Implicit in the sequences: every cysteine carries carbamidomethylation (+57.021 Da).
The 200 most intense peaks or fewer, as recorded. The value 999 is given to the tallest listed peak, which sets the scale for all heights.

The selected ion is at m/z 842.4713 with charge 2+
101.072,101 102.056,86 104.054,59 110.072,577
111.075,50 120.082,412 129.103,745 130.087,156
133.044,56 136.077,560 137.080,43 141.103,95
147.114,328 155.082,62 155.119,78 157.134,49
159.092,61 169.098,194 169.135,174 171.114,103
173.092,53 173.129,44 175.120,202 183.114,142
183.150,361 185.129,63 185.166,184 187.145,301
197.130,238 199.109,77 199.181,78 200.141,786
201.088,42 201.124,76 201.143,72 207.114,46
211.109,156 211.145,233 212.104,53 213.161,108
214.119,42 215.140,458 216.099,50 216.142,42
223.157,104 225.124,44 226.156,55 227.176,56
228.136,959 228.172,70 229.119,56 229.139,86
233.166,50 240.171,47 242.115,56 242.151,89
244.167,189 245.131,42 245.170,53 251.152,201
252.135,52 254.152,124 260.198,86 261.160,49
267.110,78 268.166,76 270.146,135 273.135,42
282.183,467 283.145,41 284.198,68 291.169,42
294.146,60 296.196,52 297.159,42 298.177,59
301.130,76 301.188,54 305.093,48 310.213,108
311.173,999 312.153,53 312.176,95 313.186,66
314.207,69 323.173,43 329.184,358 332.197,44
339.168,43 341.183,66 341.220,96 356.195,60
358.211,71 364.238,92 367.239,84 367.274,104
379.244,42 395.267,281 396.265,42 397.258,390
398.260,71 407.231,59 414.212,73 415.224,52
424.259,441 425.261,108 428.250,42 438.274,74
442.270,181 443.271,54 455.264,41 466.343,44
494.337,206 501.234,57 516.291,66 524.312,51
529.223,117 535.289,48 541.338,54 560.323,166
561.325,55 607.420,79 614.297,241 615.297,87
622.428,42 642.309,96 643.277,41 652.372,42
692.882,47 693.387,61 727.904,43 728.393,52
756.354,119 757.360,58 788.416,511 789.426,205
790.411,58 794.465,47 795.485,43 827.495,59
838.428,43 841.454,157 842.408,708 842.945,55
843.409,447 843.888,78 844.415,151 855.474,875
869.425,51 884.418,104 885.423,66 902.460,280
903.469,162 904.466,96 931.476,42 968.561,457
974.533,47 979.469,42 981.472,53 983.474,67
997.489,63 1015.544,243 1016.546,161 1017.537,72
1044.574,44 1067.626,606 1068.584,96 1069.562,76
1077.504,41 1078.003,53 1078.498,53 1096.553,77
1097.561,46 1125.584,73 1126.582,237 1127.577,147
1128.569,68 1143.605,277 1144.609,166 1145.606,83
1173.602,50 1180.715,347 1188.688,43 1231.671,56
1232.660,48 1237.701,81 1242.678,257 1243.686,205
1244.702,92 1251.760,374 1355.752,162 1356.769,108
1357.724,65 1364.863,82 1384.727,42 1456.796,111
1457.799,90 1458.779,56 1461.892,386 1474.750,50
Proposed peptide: NLTLVQLNPMYHIK (0.99)
PTMs: none; Monoisotopic mass: 1682.9178 Da; Error: +6.1 ppm; Explained intensity: 42%; Cleavages seen: 11 of 13; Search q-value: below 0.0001; Measured neutral mass: 1682.928 Da; Residues whose order the peaks leave open: N1-L2, P9-M10
Identified fragments: {"311.173": "b3-H2O", "228.136": "b2", "200.141": "a2", "129.103": "y1-H2O", "110.072": "imm. H", "136.077": "imm. Y", "788.416": "y6", "424.259": "b4-H2O", "397.258": "y3", "329.184": "b3", "147.114": "y1", "902.460": "y7", "1143.605": "y9", "1242.678": "y10", "1015.544": "y8", "1126.582": "y9-NH3", "789.426": "y6 M+1", "1243.686": "y10 M+1", "442.270": "b4", "1144.609": "y9 M+1", "560.323": "y4", "1355.752": "y11", "903.469": "y7 M+1", "1016.546": "y8 M+1", "130.087": "y1-NH3", "211.109": "b2-NH3", "1127.577": "y9-NH3 M+1", "529.223": "int. PMYH", "1456.796": "y12", "425.261": "b4-H2O M+1", "101.072": "imm. Q", "904.466": "y7 M+2", "642.309": "int. PMYHI", "341.220": "int. LVQ", "312.176": "b3-H2O M+1", "1457.799": "y12 M+1", "229.139": "b2 M+1", "260.198": "y2", "1145.606": "y9 M+2", "201.143": "a2 M+1", "398.260": "y3 M+1", "314.207": "int. TLV", "356.195": "int. QLN", "104.054": "imm. M", "561.325": "y4 M+1", "443.271": "b4 M+1", "301.188": "a3", "541.338": "b5", "296.196": "int. TLV-H2O", "524.312": "b5-NH3", "111.075": "imm. H M+1", "137.080": "imm. Y M+1", "652.372": "b6-NH3", "455.264": "int. VQLN"}

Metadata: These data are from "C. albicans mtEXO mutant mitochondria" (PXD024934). This sample is of Candida albicans origin. Proteins were proteolysed with trypsin. Acquisition: HCD on LTQ Orbitrap Elite.